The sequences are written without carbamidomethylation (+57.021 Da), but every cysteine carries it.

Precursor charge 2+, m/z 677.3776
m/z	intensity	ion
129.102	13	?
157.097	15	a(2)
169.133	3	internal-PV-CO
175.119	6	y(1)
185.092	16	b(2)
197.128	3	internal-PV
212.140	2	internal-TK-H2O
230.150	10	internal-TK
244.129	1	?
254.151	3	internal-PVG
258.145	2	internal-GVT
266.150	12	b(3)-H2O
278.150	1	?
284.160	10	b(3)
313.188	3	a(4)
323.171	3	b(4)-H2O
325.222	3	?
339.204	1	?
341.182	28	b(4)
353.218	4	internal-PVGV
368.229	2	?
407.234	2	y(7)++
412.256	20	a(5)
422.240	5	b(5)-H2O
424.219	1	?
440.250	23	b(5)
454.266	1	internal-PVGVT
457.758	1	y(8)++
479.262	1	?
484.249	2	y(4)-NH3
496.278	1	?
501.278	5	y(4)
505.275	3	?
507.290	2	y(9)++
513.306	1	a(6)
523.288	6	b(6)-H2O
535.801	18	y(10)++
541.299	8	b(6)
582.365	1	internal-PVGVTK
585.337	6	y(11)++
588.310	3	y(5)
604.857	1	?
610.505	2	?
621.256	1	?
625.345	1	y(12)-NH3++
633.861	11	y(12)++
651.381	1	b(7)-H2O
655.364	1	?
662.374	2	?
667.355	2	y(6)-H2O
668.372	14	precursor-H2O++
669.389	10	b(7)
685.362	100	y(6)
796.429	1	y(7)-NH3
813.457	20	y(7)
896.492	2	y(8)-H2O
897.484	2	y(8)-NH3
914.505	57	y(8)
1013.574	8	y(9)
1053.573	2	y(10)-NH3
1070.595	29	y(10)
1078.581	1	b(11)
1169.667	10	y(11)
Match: SPVGVTKPSPQTR
Confidence: secure, 99%
Modifications: none; Intensity explained: 93%; Bonds covered: 11 of 12; Neutral mass: 1352.741 Da

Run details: The biological source of the sample is Homo sapiens. Protein cleavage by trypsin. Fragmentation = HCD.